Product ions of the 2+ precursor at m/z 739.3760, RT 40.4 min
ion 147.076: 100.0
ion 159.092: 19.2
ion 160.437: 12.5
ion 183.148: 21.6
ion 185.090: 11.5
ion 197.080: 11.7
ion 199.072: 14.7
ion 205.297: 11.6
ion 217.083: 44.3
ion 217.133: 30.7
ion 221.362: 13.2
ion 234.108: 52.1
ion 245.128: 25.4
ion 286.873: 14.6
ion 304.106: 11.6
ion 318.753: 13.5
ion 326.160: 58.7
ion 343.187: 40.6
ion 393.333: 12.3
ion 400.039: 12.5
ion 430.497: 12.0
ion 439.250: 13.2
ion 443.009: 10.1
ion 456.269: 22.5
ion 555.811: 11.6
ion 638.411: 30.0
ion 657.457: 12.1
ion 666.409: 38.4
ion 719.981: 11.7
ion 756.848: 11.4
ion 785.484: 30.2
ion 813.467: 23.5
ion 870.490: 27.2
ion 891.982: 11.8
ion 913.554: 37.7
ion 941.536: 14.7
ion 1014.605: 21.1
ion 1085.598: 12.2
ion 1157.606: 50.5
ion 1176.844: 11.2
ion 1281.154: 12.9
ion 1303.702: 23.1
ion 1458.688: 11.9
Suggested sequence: WRLPLFGATDSSQ (99%)
Modifications: none | Formula: C67H100N18O20 | Intensity explained: 57% | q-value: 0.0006 | Measured neutral mass: 1476.737 Da
Peaks accounted for: 147.08 (y1+) | 326.16 (b2-NH3+) | 234.11 (y2+) | 1157.61 (b10+) | 217.08 (y2-NH3+) | 343.19 (b2+) | 666.41 (b5+) | 785.48 (a6+) | 638.41 (a5+) | 870.49 (b7+) | 813.47 (b6+) | 456.27 (b3+) | 159.09 (immonium W) | 941.54 (b8+) | 439.25 (b3-NH3+)

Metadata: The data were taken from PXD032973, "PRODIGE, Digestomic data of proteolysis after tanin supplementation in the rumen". The sample was taken from Medicago x varia. No protease digestion was performed before the peptides were measured.